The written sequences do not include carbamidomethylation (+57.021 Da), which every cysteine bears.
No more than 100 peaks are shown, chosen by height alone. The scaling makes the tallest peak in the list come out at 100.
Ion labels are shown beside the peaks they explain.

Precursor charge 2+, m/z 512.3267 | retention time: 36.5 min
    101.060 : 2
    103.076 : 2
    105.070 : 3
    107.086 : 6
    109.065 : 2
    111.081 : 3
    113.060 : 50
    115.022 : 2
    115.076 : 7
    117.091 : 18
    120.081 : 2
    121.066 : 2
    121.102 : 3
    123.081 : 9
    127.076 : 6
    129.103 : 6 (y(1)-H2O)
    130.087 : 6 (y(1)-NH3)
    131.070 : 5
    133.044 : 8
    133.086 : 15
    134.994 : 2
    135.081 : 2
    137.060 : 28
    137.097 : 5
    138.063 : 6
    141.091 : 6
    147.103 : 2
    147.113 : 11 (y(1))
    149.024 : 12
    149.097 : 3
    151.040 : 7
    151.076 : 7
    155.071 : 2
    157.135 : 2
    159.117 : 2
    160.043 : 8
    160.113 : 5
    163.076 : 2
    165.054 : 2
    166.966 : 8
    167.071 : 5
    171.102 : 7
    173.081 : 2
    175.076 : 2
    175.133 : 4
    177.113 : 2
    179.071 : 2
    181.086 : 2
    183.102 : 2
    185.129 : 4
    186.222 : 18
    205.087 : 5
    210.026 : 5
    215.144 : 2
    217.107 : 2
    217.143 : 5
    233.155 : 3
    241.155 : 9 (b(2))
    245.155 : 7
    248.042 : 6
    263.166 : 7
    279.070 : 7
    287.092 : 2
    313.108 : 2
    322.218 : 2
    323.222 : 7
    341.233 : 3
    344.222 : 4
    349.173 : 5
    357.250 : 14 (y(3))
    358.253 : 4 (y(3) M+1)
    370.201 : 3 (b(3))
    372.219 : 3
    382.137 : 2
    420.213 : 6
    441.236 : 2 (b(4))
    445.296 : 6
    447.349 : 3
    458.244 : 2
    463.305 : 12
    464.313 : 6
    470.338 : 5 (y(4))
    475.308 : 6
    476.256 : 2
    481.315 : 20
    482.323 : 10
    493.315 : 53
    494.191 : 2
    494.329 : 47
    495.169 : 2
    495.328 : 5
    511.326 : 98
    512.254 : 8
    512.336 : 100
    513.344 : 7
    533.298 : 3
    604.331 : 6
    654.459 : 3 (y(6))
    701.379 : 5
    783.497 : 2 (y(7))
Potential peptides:
#1 (fo)-VLEALLPLK (40%)
#2 something else (60%)

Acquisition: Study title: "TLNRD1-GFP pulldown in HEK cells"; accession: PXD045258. Source species: Homo sapiens. Sample details: strain: HEK293T; material: cell lysate; genotype: transient expression of GFP-TLNRD1; treatment: GFP-TLNRD1 bait; medium: DMEM with 10% fetal bovine serum; extract: GFP-Trap pulldown. Digestion of the proteins employed trypsin. Instrument and fragmentation method: Orbitrap Fusion Lumos, HCD.